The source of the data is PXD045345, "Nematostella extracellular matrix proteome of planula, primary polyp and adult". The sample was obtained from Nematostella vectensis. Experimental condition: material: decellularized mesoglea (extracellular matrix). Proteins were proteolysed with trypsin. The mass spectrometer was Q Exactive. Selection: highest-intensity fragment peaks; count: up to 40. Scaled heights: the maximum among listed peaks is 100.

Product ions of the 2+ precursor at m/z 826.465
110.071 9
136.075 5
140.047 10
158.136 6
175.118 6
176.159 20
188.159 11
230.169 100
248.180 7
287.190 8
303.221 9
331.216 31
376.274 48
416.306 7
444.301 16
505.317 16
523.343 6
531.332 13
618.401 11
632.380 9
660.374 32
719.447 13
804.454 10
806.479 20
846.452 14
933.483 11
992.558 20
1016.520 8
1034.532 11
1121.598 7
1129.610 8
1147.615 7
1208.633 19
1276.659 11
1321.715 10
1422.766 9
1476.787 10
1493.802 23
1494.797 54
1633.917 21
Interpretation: [TMT6plex]-TLSEWSTLEK[TMT6plex] [fairly high]
Mods: a TMT 6/10/11-plex tag on the N-terminus and a TMT 6/10/11-plex tag on K10
Molecular formula: C69[13C]8H124N14[15N]2O23
Theoretical neutral mass: 1650.9234 Da
Intensity explained: 68%
Bond coverage: 9 of 9
Stretches of unproven order: none
Peaks accounted for:
110.071 9 ?
136.075 5 ?
140.047 10 ?
158.136 6 ?
175.118 6 ?
176.159 20 ?
188.159 11 ?
230.169 100 whole tag
248.180 7 ?
287.190 8 ?
303.221 9 a1
331.216 31 b1
376.274 48 y1
416.306 7 a2
444.301 16 b2
505.317 16 y2
523.343 6 ?
531.332 13 b3
618.401 11 y3
632.380 9 a4
660.374 32 b4
719.447 13 y4
804.454 10 ?
806.479 20 y5
846.452 14 b5
933.483 11 b6
992.558 20 y6
1016.520 8 b7-H2O
1034.532 11 b7
1121.598 7 y7
1129.610 8 b8-H2O
1147.615 7 b8
1208.633 19 y8
1276.659 11 b9
1321.715 10 y9
1422.766 9 ?
1476.787 10 ?
1493.802 23 ?
1494.797 54 ?
1633.917 21 ?